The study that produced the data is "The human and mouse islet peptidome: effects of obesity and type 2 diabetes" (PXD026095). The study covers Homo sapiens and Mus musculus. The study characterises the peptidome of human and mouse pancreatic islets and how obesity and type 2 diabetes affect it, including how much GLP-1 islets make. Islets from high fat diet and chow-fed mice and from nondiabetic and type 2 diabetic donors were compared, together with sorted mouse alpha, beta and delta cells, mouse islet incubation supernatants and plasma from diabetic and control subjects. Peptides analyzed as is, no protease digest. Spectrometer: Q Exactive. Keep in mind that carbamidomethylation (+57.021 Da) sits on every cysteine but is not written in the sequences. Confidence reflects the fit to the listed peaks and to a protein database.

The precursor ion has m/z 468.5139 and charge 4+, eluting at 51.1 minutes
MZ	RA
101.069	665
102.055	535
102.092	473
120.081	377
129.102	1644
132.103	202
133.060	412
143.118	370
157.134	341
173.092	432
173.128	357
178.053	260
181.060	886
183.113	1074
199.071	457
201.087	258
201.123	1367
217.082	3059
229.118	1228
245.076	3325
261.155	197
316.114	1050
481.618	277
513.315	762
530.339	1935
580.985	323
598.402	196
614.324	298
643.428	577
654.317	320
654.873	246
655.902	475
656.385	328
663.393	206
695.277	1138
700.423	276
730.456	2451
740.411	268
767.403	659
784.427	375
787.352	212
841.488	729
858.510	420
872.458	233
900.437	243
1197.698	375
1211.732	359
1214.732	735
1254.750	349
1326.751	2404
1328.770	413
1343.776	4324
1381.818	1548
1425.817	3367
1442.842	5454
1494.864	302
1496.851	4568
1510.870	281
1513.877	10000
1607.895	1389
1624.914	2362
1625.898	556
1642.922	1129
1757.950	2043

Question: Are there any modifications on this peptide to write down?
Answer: No, there is none to report.

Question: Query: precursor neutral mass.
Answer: 1870.026 Da, calculated as (m/z − 1.00728) × 4.

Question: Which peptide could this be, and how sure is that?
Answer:
1. LDEAVERSLQSILRKN (confidence 99%)

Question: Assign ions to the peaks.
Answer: immonium Q = 101.069; immonium E = 102.055; y_1 = 133.060; int(EA-CO) = 173.092; int(EA) = 201.087; a_2 = 201.123; int(DE-CO) = 217.082; b_2 = 229.118; int(DE) = 245.076; y_2 = 261.155; int(DEA) = 316.114; y_12³⁺ = 481.618; y_4-NH3 = 513.315; y_4 = 530.339; y_5 = 643.428; y_6 = 730.456; y_7-NH3 = 841.488; y_7 = 858.510; b_8 = 900.437; y_10-NH3 = 1197.698; y_10 = 1214.732; y_11-NH3 = 1326.751; y_11 = 1343.776; y_12-NH3 = 1425.817; y_12 = 1442.842; y_13-NH3 = 1496.851; y_13 = 1513.877; y_14-H2O = 1624.914; y_14-NH3 = 1625.898; y_14 = 1642.922; y_15 = 1757.950

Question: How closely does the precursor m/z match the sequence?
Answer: The theoretical m/z is 468.5141, which gives an error of -0.4 ppm.

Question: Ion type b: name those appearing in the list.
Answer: b2 and b8.

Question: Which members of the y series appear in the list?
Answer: y1, y2, y4, y5, y6, y7, y10, y11, y12, y13, y14 and y15.

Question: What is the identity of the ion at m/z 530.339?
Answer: The m/z 530.339 peak is y_4, meaning the last 4 residues (LRKN), charge 1+.